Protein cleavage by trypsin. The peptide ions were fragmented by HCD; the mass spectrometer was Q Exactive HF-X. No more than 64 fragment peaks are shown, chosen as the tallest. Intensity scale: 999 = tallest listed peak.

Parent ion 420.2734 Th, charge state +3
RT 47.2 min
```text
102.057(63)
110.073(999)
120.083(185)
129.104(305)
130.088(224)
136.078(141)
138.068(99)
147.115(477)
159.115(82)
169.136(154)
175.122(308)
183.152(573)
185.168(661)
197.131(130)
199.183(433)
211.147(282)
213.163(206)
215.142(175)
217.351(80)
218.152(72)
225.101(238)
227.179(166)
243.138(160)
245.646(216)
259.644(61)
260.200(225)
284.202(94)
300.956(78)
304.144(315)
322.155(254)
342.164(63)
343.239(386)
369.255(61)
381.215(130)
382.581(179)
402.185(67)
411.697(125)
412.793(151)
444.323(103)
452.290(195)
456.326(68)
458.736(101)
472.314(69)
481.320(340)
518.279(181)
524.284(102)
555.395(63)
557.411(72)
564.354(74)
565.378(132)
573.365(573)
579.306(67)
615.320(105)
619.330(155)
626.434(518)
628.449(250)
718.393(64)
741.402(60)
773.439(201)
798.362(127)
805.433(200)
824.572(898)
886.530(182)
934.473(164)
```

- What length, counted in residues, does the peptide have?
  12 residues long.

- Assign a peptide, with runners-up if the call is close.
  IPSHPVALAILK
Posterior probability: 0.99
Not ruled out: none found

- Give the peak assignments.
  y1: 147.115
y2: 260.200
y4: 444.323
y5: 557.411
y6: 628.449
y8: 824.572
y8^2+: 412.793
y9^2+: 481.320
y11^2+: 573.365
y11^3+: 382.581
b2: 211.147
b9: 886.530
y1-H2O: 129.104
y1-NH3: 130.088
y11-H2O^2+: 564.354
a2: 183.152
VAL internal: 284.202
PSH-H2O internal: 304.144
PSH internal: 322.155
ALAI internal: 369.255
PVALA internal: 452.290
PSHPV internal: 518.279
PVALAI internal: 565.378
immonium H: 110.073